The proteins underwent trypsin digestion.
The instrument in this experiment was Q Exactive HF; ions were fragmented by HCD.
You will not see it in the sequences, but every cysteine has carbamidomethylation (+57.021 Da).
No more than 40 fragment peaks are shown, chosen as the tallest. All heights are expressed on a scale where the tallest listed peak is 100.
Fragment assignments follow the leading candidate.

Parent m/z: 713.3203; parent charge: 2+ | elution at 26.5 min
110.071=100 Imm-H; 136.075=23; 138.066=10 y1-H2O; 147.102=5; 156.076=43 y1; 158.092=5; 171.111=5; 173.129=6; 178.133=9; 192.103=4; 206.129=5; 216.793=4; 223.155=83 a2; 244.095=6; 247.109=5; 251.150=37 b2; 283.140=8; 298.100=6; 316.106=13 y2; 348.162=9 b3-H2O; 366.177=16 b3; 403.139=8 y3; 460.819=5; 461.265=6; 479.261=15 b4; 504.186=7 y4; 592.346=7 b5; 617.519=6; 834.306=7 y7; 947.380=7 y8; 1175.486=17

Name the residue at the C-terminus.
It is histidine (H).

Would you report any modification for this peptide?
None.

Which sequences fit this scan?
HIDLLSDQTSCH
Assignment confidence: 90%

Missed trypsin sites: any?
None were missed.